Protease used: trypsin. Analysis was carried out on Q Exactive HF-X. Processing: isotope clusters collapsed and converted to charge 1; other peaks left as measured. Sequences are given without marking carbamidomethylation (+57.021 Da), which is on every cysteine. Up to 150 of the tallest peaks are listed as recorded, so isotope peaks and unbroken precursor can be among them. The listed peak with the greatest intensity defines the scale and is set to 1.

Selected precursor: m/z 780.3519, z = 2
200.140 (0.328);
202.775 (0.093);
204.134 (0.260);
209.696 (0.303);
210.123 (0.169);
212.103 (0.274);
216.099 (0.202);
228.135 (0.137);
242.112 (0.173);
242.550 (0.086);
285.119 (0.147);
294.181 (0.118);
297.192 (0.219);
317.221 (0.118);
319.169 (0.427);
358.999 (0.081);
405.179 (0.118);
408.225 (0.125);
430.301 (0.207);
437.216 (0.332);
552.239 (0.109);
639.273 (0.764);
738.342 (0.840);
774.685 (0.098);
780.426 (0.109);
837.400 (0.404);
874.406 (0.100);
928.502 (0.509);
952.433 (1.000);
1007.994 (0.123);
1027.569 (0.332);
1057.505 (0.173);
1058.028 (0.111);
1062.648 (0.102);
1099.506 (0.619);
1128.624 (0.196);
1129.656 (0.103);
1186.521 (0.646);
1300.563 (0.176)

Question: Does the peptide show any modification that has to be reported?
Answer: No, none.

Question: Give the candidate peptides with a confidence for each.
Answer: ASTNSFDVVSDFDR [99%]

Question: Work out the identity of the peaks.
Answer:
216.099: TN internal
242.112: b3-H2O
437.216: y3
552.239: y4
639.273: y5
738.342: y6
837.400: y7
952.433: y8
1099.506: y9
1186.521: y10
1300.563: y11

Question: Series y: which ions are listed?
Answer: y3, y4, y5, y6, y7, y8, y9, y10 and y11.